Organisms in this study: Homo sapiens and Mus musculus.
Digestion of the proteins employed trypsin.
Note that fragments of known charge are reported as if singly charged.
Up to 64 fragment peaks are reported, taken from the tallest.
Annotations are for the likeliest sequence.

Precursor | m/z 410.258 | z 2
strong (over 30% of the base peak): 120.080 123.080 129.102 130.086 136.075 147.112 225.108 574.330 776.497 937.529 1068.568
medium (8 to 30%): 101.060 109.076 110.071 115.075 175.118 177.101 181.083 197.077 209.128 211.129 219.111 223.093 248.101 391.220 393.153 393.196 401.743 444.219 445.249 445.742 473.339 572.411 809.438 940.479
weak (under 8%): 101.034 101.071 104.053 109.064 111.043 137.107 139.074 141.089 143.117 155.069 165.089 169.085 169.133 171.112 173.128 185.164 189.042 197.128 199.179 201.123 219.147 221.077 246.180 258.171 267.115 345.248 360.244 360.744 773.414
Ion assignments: 101.034 b1; 120.080 immonium F; 129.102 y1-H2O; 130.086 y1-NH3; 147.112 y1; 246.180 y2; 248.101 b2; 345.248 y3; 360.244 y6++; 401.743 precursor-NH3++; 473.339 y4; 572.411 y5; 574.330 b5
First choice: [Carbamyl]-GFVKVVK
Confidence: 85%
Formula: C39H66N10O9
Monoisotopic mass: 818.5014 Da
Intensity explained: 31%
Backbone bonds with an ion: 6 of 6
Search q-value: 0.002
Precursor neutral mass: 818.501 Da